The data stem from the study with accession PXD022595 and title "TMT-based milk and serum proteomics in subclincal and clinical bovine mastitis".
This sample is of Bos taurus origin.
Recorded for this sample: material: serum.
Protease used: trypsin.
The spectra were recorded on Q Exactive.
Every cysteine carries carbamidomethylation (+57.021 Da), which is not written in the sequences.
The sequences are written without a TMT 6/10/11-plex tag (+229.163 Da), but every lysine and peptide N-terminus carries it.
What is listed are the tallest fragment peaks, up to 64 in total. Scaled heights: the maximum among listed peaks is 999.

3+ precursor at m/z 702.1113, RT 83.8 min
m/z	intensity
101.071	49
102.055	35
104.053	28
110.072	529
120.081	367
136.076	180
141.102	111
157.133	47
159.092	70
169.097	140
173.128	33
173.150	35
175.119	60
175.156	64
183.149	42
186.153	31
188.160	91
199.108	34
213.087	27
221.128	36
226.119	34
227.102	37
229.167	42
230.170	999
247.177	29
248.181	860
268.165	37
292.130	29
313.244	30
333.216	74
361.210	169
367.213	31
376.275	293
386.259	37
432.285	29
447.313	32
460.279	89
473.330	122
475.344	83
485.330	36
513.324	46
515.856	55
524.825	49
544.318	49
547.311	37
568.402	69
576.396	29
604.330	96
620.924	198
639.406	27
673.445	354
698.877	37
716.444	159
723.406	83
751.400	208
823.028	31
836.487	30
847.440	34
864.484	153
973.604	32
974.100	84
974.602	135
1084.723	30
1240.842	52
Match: MVSGFIPLKPTVK (almost certain)
Mods: only the fixed ones | Monoisotopic mass: 2103.3098 Da | Mass error: +1.1 ppm | Measured neutral mass: 2103.312 Da
Annotated peaks: {"imm(M)": 104.053, "imm(F)": 120.081, "whole tag": 230.170, "internal SGF": 292.130, "a_1": 333.216, "b_1": 361.210, "y_1": 376.275, "a_2": 432.285, "b_2": 460.279, "y_2": 475.344, "y_5^2": 515.856, "b_3": 547.311, "internal PLK": 568.402, "y_3": 576.396, "b_4": 604.330, "y_7^2": 620.924, "y_4": 673.445, "b_9^2": 716.444, "a_5": 723.406, "b_5": 751.400, "y_11^2": 823.028, "a_6": 836.487, "b_6": 864.484, "y_7": 1240.842}